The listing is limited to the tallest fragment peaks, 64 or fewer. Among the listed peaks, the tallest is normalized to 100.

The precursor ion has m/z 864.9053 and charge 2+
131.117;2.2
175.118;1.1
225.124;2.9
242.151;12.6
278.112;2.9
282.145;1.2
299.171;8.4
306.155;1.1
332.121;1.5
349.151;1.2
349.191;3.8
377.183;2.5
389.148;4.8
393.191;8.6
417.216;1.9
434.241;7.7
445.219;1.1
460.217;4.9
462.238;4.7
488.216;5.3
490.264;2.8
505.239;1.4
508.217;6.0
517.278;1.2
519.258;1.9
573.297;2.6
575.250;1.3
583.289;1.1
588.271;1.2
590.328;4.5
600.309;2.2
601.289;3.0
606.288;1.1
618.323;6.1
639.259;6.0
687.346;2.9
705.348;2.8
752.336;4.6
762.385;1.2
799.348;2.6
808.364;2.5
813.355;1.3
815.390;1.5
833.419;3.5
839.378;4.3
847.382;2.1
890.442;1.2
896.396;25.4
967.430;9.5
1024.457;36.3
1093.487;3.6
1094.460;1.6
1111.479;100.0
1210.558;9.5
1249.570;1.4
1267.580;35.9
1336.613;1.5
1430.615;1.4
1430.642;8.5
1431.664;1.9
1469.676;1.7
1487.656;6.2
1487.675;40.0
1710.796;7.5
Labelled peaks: [(175.12, "y1"), (225.12, "b2-NH3"), (242.15, "b2"), (278.11, "int. GYG"), (282.15, "b3-NH3"), (299.17, "b3"), (306.16, "y2"), (349.15, "int. QGY"), (377.18, "int. GYGV"), (393.19, "y3"), (434.24, "a4"), (445.22, "b4-NH3"), (462.24, "b4"), (508.22, "y4"), (519.26, "b5"), (590.33, "a6"), (600.31, "b6-H2O"), (601.29, "b6-NH3"), (618.32, "b6"), (639.26, "y5"), (687.35, "b7-H2O"), (705.35, "b7"), (752.34, "y6"), (762.39, "b8"), (799.35, "y16-H2O++"), (808.36, "y16++"), (815.39, "b9-H2O"), (833.42, "b9"), (839.38, "y7"), (890.44, "b10"), (896.40, "y8"), (967.43, "y9"), (1024.46, "y10"), (1093.49, "y11-H2O"), (1094.46, "y11-NH3"), (1111.48, "y11"), (1210.56, "y12"), (1249.57, "y13-H2O"), (1267.58, "y13"), (1336.61, "b14"), (1430.64, "y14"), (1431.66, "y14 13C"), (1469.68, "y15-H2O"), (1487.66, "y15")]
Rank 1: LQGYGVSGAGSLMDSMR (99%)
Molecular formula: C71H117N21O25S2; Calculated monoisotopic mass: 1727.7971 Da; Mass error: -0.6 ppm; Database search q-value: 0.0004; Source protein: Methyltransferase, putative (Tb10.70.7570, Q38CH6); Organism: Trypanosoma brucei; Order not shown by the fragments: none

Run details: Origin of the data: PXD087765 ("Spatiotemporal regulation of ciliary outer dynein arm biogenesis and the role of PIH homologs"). The sample was taken from Trypanosoma brucei. The study examines how PIH proteins, acting as cytoplasmic assembly factors, contribute to outer dynein arm assembly in Trypanosoma brucei. Proximity labelling (BioID) of four PIH proteins was performed, and cytosolic outer dynein arm complexes were pulled down via YFP-tagged intermediate chain IC1 from wild-type and PIH1D1 RNAi-depleted cells (72 h induction) to identify interactors. Sample conditions: genotype: PIH1D1 RNAi knockdown. The proteins underwent trypsin digestion. Spectra from TripleTOF 5600.